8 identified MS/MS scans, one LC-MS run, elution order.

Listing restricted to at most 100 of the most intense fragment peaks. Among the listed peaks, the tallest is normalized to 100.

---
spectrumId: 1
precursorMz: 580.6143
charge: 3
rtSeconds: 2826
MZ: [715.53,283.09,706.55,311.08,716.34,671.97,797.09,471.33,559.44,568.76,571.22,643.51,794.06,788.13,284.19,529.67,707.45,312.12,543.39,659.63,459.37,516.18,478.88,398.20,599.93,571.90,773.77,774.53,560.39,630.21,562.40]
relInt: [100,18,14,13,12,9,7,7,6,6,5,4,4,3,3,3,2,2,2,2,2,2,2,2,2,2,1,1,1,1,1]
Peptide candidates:
  FYSGSLESILHDTDR - 0.99
Share of listed intensity explained: 69%
Protein's organism: Trypanosoma brucei
Stretches of unproven order: G4-L6, E7-R15
Peaks accounted for: a2 at 283.09 | b2 at 311.08 | y9++ at 543.39 | y12++ at 671.97 | y13-H2O++ at 706.55 | y13++ at 715.53 | y14++ at 797.09

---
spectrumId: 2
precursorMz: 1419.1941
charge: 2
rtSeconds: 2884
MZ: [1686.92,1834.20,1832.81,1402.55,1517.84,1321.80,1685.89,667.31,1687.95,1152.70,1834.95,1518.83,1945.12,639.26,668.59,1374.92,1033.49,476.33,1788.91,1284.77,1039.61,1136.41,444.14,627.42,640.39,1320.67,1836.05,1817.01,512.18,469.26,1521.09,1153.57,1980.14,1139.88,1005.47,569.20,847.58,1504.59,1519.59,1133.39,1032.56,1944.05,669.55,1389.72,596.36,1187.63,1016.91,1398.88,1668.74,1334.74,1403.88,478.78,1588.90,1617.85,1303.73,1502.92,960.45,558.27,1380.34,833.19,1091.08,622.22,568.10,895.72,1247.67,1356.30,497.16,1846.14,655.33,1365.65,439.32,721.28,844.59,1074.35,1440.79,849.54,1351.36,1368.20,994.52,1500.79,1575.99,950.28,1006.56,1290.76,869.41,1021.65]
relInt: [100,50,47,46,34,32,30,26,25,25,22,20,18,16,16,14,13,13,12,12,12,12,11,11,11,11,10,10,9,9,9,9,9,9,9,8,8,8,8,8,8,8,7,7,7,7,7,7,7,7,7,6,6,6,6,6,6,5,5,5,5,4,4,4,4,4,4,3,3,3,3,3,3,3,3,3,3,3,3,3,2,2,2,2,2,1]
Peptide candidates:
  HC[Carbamidomethyl]AAAGVPLQFPAPSSITNSNC[Carbamidomethyl]LATPR - 0.90
Share of listed intensity explained: 46%
Protein's organism: Trypanosoma brucei
Stretches of unproven order: H1-G6, P8-Q10, P14-S15, S16-I17, N19-L23, A24-R27
Peaks accounted for: y4 at 444.14 | b6 at 568.10 | a7 at 639.26 | b7 at 667.31 | a9 at 849.54 | b10 at 1005.47 | b10 iso1 at 1006.56 | y9 at 1032.56 | y10 at 1133.39 | b11 at 1152.70 | b11 iso1 at 1153.57 | b13-NH3 at 1303.73 | b13 at 1320.67 | a14 at 1389.72 | y14-NH3 at 1500.79 | b15 at 1504.59 | y14 at 1517.84 | y14 iso1 at 1518.83 | y15 at 1588.90 | y16-NH3 at 1668.74 | y16 at 1685.89 | b17-H2O at 1686.92 | b17-H2O iso1 at 1687.95 | b18-NH3 at 1788.91 | y17 at 1832.81 | y18-NH3 at 1944.05

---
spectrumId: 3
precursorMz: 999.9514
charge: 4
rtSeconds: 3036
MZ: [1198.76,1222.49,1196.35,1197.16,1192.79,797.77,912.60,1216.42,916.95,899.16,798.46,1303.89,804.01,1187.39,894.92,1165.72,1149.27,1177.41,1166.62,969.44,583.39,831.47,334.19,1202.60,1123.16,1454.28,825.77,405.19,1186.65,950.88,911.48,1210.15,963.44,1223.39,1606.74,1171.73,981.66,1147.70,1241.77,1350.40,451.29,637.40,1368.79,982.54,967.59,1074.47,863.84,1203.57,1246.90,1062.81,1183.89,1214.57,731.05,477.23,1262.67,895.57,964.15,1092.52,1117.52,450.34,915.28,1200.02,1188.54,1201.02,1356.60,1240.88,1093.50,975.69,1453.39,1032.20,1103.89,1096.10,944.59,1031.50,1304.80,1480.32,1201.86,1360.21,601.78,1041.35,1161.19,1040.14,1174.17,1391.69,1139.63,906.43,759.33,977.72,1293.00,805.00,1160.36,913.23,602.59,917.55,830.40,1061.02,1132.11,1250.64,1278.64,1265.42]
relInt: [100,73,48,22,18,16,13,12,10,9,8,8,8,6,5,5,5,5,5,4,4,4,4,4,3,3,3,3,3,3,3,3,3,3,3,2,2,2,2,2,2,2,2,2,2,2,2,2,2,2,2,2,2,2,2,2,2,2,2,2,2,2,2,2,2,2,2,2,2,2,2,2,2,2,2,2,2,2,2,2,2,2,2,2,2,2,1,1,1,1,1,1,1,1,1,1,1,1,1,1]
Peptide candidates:
  FWAPQM[Oxidation]EWGIENTPSQEQYQEHVPDTTDADFRK - 0.99
Share of listed intensity explained: 21%
Protein's organism: Trypanosoma brucei
Stretches of unproven order: F1-W2, P4-W8, G9-I10, N12-T13, P14-Q18, Y19-V23, P24-D25, T26-K33
Peaks accounted for: b2 at 334.19 | b3 at 405.19 | y8++ at 477.23 | y10++ at 583.39 | y20+++ at 797.77 | y15++ at 911.48 | y23+++ at 912.60 | b8 at 1092.52 | y10 at 1165.72 | y10 iso1 at 1166.62 | y20++ at 1196.35 | b10 at 1262.67 | y22++ at 1303.89 | b13 at 1606.74

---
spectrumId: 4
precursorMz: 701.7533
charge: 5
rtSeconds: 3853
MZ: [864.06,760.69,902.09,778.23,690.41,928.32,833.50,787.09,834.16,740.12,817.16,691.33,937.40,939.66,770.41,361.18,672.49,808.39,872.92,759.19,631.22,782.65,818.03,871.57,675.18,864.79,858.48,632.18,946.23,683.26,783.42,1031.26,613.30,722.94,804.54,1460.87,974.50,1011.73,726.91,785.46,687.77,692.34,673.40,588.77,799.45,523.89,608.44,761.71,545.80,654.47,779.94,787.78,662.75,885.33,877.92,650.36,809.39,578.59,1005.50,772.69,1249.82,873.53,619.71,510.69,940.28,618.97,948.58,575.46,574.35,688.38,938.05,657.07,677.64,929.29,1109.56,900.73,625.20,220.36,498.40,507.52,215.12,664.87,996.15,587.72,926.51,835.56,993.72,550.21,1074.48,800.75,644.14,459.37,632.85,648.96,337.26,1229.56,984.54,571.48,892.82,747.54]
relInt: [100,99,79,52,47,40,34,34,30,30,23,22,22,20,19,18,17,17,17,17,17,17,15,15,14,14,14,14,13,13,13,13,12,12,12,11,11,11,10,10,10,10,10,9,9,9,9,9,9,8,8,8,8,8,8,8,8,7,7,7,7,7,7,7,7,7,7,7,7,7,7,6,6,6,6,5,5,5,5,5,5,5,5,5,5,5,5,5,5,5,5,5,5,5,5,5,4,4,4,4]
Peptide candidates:
  LHRPNMSPLTDEQIEEGLRDPC[Carbamidomethyl]LLDTLWR - 0.99
Share of listed intensity explained: 37%
Protein's organism: Trypanosoma brucei
Stretches of unproven order: L1-L9, D11-Q13, R19-D20, P21-C22, T26-L27, W28-R29
Peaks accounted for: y2 at 361.18 | b9++ at 523.89 | b10++ at 574.35 | y4 at 575.46 | b16+++ at 631.22 | y16+++ at 662.75 | y5 at 690.41 | y5 iso1 at 691.33 | y11++ at 722.94 | b13++ at 760.69 | b20+++ at 778.23 | y6-H2O at 785.46 | y19+++ at 787.09 | b14++ at 817.16 | b22+++ at 864.06 | b16++ at 946.23 | b17++ at 974.50 | y16++ at 993.72 | b18++ at 1031.26

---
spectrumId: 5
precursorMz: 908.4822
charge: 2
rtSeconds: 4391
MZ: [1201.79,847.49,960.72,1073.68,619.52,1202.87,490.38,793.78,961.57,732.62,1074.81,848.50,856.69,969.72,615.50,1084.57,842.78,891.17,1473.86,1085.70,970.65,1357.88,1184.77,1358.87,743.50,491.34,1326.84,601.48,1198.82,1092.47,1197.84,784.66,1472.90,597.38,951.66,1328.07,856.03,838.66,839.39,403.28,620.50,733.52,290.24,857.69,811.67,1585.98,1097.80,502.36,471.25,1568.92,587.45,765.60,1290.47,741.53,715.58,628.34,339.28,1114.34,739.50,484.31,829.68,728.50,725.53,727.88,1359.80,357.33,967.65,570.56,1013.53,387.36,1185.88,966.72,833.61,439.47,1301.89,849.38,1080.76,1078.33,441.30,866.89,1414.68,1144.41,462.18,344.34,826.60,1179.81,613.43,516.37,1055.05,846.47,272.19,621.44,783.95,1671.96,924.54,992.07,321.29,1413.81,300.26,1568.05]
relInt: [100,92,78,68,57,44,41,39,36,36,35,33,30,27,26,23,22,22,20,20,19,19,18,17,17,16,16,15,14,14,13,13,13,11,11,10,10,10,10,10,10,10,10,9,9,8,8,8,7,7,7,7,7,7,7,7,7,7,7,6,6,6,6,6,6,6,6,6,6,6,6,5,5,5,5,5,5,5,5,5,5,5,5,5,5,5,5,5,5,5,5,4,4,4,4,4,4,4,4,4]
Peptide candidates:
  MVLDGVQLLDIESIDR - 0.99
Share of listed intensity explained: 73%
Protein's organism: Trypanosoma brucei
Stretches of unproven order: M1-V2, D15-R16
Peaks accounted for: y2-H2O at 272.19 | y2 at 290.24 | b3 at 344.34 | y3 at 403.28 | b4-H2O at 441.30 | y4 at 490.38 | y4 iso1 at 491.34 | b5 at 516.37 | a6 at 587.45 | b6-H2O at 597.38 | y5-H2O or y10++ at 601.48 | b6 at 615.50 | y5 at 619.52 | y5 iso1 at 620.50 | b7-H2O at 725.53 | y6 at 732.62 | y6 iso1 at 733.52 | b7 at 743.50 | y14-H2O++ at 784.66 | y14++ at 793.78 | b8-H2O at 838.66 | y7 at 847.49 | y7 iso1 at 848.50 | b8 at 856.69 | b8 iso1 at 857.69 | b9-H2O at 951.66 | y8 at 960.72 | y8 iso1 at 961.57 | b9 at 969.72 | b9 iso1 at 970.65 | y9 at 1073.68 | y9 iso1 at 1074.81 | b10 at 1084.57 | b11-H2O at 1179.81 | y10-NH3 at 1184.77 | y10-NH3 iso1 at 1185.88 | b11 at 1197.84 | y10 at 1201.79 | y10 iso1 at 1202.87 | b12 at 1326.84 | y12 at 1357.88 | y12 iso1 at 1358.87 | b13 at 1413.81 | y13 at 1472.90 | y14-H2O at 1568.05 | y14-NH3 at 1568.92 | y14 at 1585.98

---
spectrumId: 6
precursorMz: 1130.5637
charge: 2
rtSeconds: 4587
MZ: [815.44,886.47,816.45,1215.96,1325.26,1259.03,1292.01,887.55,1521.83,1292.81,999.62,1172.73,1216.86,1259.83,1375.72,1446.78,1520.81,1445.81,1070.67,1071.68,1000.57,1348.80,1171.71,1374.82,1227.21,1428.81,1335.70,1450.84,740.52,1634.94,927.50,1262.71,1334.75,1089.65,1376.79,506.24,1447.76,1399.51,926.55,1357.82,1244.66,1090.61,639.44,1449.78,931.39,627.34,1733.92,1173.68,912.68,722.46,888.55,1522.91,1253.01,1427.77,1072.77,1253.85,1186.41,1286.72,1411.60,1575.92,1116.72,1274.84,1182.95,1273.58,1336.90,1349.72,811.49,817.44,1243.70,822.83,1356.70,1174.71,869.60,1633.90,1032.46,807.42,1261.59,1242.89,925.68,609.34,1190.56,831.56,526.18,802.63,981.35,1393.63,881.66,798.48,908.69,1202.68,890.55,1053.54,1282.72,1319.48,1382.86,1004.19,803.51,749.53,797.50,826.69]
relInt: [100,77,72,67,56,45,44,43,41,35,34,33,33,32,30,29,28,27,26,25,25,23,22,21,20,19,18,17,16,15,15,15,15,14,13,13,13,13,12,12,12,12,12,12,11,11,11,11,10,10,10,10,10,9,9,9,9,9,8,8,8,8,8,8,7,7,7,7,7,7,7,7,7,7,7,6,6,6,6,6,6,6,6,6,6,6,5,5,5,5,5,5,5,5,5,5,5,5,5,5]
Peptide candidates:
  TPAEEVIADYTALAPLVDDEK - 0.99
Share of listed intensity explained: 38%
Protein's organism: Trypanosoma brucei
Stretches of unproven order: T1-V6, P15-V17, D18-K21
Peaks accounted for: y4 at 506.24 | b6-H2O at 609.34 | b6 at 627.34 | b7-H2O at 722.46 | b7 at 740.52 | y7-H2O at 797.50 | y7-NH3 at 798.48 | b8 at 811.49 | y7 at 815.44 | y8-NH3 at 869.60 | y8 at 886.47 | y8 iso1 at 887.55 | b9 at 926.55 | y9 at 999.62 | y9 iso1 at 1000.57 | y10-NH3 at 1053.54 | y10 at 1070.67 | b10 at 1089.65 | b10 iso1 at 1090.61 | y11 at 1171.71 | b11 at 1190.56 | b12-H2O at 1243.70 | b12 at 1261.59 | y12 at 1334.75 | b13-H2O at 1356.70 | b13 at 1374.82 | b14-H2O at 1427.77 | b14 at 1445.81 | b14 iso1 at 1446.78 | y13 at 1449.78 | y14 at 1520.81 | y15 at 1633.90

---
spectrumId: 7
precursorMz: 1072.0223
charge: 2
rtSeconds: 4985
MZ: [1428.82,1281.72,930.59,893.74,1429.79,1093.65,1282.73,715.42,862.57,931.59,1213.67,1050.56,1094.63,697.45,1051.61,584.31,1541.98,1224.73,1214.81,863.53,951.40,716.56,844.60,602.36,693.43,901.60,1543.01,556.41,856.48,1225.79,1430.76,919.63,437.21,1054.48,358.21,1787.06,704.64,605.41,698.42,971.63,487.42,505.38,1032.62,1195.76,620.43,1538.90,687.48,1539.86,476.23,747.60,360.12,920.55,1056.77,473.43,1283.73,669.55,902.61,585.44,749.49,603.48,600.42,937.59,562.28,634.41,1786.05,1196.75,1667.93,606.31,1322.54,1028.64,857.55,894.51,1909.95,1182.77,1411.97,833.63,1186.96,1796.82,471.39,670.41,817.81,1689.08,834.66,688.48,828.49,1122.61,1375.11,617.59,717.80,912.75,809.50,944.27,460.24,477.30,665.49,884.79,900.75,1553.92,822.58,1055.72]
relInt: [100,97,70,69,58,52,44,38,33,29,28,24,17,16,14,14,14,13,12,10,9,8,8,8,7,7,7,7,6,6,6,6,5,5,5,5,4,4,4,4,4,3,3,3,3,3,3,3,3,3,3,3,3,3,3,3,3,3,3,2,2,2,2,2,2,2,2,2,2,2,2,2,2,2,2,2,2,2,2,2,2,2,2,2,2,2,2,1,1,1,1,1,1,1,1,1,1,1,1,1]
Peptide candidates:
  ELDPFIFGMYPEVEELSK - 0.99
Share of listed intensity explained: 87%
Protein's organism: Trypanosoma brucei
Stretches of unproven order: E1-L2, P4-F5, P11-E12, E15-L16, S17-K18
Peaks accounted for: b3 at 358.21 | b4-H2O at 437.21 | y4 at 476.23 | y4 iso1 at 477.30 | b5-H2O at 584.31 | b5-H2O iso1 at 585.44 | b5 at 602.36 | b5 iso1 at 603.48 | y5 at 605.41 | y5 iso1 at 606.31 | b6-H2O at 697.45 | y6 at 704.64 | b6 at 715.42 | b6 iso1 at 716.56 | b7-H2O at 844.60 | b7 at 862.57 | b7 iso1 at 863.53 | y15++ at 893.74 | b8-H2O at 901.60 | b8-H2O iso1 at 902.61 | b8 at 919.63 | b8 iso1 at 920.55 | y8 at 930.59 | y8 iso1 at 931.59 | y16++ at 951.40 | b9-H2O at 1032.62 | b9 at 1050.56 | b9 iso1 at 1051.61 | y9 at 1093.65 | y9 iso1 at 1094.63 | b10-H2O at 1195.76 | b10-H2O iso1 at 1196.75 | b10 at 1213.67 | b10 iso1 at 1214.81 | y10 at 1224.73 | y10 iso1 at 1225.79 | y11 at 1281.72 | y11 iso1 at 1282.73 | y12 at 1428.82 | y12 iso1 at 1429.79 | b13 at 1538.90 | b13 iso1 at 1539.86 | y13 at 1541.98 | y13 iso1 at 1543.01 | b14 at 1667.93 | y15 at 1786.05 | b16 at 1909.95

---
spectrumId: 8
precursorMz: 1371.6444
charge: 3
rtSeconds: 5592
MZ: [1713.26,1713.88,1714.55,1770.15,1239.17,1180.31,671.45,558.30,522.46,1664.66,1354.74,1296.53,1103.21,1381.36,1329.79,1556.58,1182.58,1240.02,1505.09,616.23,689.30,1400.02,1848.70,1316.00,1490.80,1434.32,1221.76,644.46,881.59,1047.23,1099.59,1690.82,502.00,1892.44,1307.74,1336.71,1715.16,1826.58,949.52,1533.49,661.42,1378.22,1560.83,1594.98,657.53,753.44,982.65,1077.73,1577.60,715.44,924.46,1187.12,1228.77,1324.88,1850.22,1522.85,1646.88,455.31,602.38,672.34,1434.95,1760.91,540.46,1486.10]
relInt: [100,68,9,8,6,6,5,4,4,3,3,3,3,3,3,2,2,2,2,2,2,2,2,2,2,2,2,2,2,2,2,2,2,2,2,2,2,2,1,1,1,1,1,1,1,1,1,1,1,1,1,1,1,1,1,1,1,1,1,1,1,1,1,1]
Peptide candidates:
  ESDMLIPMSELLYDAAELEDSGEVGEVTSRPTAELC[Carbamidomethyl]R - 0.90
Share of listed intensity explained: 40%
Protein's organism: Trypanosoma brucei
Stretches of unproven order: E1-I6, M8-Y13, D14-E17, L18-R37
Peaks accounted for: b5-H2O at 558.30 | b6-H2O at 671.45 | b6-H2O iso1 at 672.34 | b6 at 689.30 | y20++ at 1103.21 | y24++ at 1296.53 | y30++ at 1664.66 | y31++ at 1713.26

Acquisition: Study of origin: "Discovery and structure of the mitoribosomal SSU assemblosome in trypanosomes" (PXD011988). Sample: Trypanosoma brucei brucei TREU927. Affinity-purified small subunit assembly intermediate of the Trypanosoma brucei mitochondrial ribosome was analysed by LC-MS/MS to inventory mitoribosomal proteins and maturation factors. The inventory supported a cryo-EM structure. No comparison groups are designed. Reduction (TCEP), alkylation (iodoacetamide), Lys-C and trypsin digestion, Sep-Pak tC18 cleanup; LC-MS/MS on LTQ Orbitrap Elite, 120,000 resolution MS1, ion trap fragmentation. Conditions of this sample: strain: TREU927; material: affinity-purified mitoribosomal small subunit assembly intermediate. Proteins were digested with trypsin. Data acquired on LTQ Orbitrap Elite. Fragment m/z values are accurate only to about 0.5.